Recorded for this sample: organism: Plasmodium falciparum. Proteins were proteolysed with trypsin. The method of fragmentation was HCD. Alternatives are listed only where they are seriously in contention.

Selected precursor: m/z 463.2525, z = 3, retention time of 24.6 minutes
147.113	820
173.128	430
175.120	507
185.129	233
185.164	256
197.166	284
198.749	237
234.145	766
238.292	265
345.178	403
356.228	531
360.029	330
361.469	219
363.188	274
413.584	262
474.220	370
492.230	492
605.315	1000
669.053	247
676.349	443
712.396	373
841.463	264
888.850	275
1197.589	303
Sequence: KININEAIEESK
Estimated confidence: 99%
Chemical formula: C59H102N16O22; Calculated mass: 1386.7355 Da; Mass error: +0.2 ppm; Bond coverage: 7 of 11; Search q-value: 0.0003; Order not shown by the fragments: K1-N3, I4-E6
Peaks accounted for: y5 = 605.32 | y1 = 147.11 | y2 = 234.15 | b3 = 356.23 | y4 = 492.23 | y6 = 676.35 | y3-18 = 345.18 | b6 = 712.40 | y4-18 = 474.22 | y3 = 363.19 | AI internal = 185.13